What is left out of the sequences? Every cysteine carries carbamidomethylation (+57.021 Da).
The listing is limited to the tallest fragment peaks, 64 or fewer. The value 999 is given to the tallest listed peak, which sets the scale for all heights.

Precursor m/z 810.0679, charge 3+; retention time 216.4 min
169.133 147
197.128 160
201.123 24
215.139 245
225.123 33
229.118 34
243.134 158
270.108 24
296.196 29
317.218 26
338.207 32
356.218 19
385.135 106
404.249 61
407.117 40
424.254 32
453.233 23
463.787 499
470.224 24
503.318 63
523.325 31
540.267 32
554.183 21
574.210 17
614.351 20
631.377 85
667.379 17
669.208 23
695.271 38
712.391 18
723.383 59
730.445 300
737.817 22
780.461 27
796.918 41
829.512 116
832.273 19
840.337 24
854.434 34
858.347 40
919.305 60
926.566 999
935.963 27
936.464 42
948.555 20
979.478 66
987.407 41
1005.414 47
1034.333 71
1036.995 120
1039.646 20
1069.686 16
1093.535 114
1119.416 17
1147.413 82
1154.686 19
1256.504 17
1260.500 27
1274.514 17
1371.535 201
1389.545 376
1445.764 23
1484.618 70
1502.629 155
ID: ELLDSYDFPGDDIPVVQVSGLK plus a sodium ion in place of a proton (+21.982 Da), site not determined (good, 90%)
Observed mass: 2427.182 Da
Identified fragments: int PV-CO 169.133, int PV 197.128, int LD-CO 201.123, a2 215.139, b2-H2O 225.123, int LD 229.118, b2 243.134, int PGD 270.108, int PVV 296.196, y3 317.218, b3-H2O 338.207, b3 356.218, int PGDD 385.135, y4 404.249, int PVVQ 424.254, b4-H2O 453.233, y9++ 463.787, y5 503.318, int PVVQV 523.325, b5-H2O 540.267, y6-NH3 614.351, y6 631.377, y14++ 712.391, y7 730.445, y8 829.512, b7-H2O 840.337, y16++ 854.434, b7 858.347, y9 926.566, y17++ 935.963, y17++ isotope 936.464, y18++ 979.478, b8-H2O 987.407, b8 1005.414, y19++ 1036.995, y10 1039.646, y20++ 1093.535, y11 1154.686, b11-H2O 1256.504, b11 1274.514, b12-H2O 1371.535, b12 1389.545, b13-H2O 1484.618, b13 1502.629

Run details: Protein digestion was performed with trypsin. Note that the data were acquired on Q Exactive with HCD fragmentation.